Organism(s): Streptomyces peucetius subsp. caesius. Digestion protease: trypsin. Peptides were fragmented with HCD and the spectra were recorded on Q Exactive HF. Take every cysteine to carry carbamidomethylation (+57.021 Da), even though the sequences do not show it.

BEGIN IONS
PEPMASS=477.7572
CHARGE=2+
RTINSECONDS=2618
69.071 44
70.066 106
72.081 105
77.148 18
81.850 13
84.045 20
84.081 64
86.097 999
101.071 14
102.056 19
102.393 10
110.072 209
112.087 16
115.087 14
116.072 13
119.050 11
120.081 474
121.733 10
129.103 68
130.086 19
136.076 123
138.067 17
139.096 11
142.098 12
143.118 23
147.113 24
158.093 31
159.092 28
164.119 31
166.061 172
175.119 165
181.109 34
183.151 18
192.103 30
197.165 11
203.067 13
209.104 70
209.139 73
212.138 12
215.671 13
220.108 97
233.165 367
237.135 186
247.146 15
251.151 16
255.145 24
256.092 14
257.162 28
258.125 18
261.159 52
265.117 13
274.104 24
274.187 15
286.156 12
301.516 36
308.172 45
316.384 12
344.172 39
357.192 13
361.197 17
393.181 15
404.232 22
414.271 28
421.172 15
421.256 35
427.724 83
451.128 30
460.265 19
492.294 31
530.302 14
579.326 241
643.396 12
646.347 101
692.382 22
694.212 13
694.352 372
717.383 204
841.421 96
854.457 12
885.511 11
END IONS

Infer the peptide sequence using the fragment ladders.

The precursor is at m/z 477.7572, its charge is 2+, and its neutral mass is 953.500 Da.

Stepping through the y ions from the C-terminus, beginning from water plus a proton (19.018):
y1 175.119: +156.101 = R
y2 274.187: +99.068 = V
y3 421.256: +147.069 = F
y4 492.294: +71.038 = A
y5 579.326: +87.032 = S
y6 694.352: +115.026 = D
y7 841.421: +147.069 = F
Interval from the last y ion to the full peptide (MH+): 113.09 = L/I

Matched peptide: IFDSAFVR. Calculated mass: 953.497 Da. Note that the steps do not separate L from I.

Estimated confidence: very strong, 99%
Annotated peaks: 175.119 y1, 274.187 y2, 421.256 y3, 492.294 y4, 579.326 y5, 694.352 y6, 841.421 y7, 261.159 b2, 158.093 y1-NH3, 257.162 y2-NH3, 404.232 y3-NH3, 233.165 a2, 203.067 int DS, 247.146 int FV, 256.092 int DSA-H2O, 274.104 int DSA, 421.172 int FDSA, 72.081 imm. V, 86.097 imm. L/I, 112.087 imm. R-NH3, 120.081 imm. F